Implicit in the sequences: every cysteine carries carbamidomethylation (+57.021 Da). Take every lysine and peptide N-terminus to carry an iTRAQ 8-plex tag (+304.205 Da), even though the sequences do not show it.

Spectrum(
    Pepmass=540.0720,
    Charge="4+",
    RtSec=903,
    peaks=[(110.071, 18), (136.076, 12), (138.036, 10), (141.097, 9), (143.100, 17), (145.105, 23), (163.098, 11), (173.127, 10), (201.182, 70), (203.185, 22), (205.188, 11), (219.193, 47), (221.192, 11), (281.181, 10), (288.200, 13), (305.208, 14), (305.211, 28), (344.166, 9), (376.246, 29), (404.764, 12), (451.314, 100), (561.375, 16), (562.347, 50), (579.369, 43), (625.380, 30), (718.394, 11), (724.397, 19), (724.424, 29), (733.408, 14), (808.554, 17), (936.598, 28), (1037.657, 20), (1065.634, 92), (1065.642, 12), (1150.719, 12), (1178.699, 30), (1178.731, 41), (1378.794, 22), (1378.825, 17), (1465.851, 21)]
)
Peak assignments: 451.314 [y1] | 579.369 [y2] | 376.246 [b1] | 808.554 [b2] | 404.764 [b2²⁺] | 936.598 [b3] | 1065.642 [b4] | 1178.731 [b5] | 625.380 [b6²⁺] | 1378.825 [b7] | 1465.851 [b8] | 733.408 [b8²⁺] | 562.347 [y2-NH3] | 724.424 [b8-H2O²⁺] | 1037.657 [a4] | 1150.719 [a5] | 305.211 [whole tag]
Interpretation: AKQELAESIQK
Estimated probability: 0.99
Mods: only the fixed ones
Formula: C74[13C]21H165N24[15N]3O28
Theoretical neutral mass: 2156.2933 Da
Error: -15.9 ppm
Bonds covered: 10 of 10
From protein: Malate dehydrogenase (MDH, T2B995)
Order taken from the database: none

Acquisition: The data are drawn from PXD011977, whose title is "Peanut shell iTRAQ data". Taxonomy: Arachis hypogaea. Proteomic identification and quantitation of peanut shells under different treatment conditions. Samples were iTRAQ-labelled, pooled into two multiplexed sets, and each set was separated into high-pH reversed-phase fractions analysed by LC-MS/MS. Conditions of this sample: run type: fraction series; material: shell; extract: high-pH reversed-phase peptide fraction; itraq channels: mixed treatment conditions. The digestion used trypsin. The mass spectrometer was TripleTOF 5600.